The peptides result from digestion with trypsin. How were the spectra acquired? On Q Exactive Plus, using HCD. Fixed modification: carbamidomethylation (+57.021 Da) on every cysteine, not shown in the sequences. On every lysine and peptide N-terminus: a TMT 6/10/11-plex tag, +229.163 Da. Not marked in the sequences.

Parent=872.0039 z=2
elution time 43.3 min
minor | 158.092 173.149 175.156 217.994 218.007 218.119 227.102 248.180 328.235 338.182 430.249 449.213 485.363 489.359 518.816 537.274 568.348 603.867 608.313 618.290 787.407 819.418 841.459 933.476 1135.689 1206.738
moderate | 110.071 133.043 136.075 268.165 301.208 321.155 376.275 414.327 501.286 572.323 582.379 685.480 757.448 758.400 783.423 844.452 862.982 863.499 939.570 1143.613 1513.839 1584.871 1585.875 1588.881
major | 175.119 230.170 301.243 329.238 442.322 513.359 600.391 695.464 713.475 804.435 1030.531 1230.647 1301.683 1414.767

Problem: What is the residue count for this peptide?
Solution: It contains 14 residues.

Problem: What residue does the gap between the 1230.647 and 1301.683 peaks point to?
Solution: Peak-to-peak difference 71.036; matches alanine (A), residue mass 71.037.

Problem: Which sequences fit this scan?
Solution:
#1 VIASLPEPVAAQYR (very high, 99%)

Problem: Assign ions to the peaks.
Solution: 136.075 Imm-Y, 158.092 y1-NH3, 175.119 y1, 227.102 internal-PE, 230.170 cleaved tag, 268.165 internal-PVA, 301.243 a1, 321.155 y2-NH3, 329.238 b1, 338.182 y2, 414.327 a2, 442.322 b2, 449.213 y3-NH3, 485.363 a3, 513.359 b3, 537.274 y4, 582.379 b4-H2O, 600.391 b4, 608.313 y5, 685.480 a5, 695.464 b5-H2O, 713.475 b5, 787.407 y7-NH3, 804.435 y7, 933.476 y8, 939.570 b7, 1030.531 y9, 1135.689 b9, 1143.613 y10, 1206.738 b10, 1230.647 y11, 1301.683 y12, 1414.767 y13

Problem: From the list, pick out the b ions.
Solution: b1, b2, b3, b4, b5, b7, b9 and b10.

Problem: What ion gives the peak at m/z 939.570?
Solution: Identity of m/z 939.570: b7 - the first 7 residues (VIASLPE), charge 1+.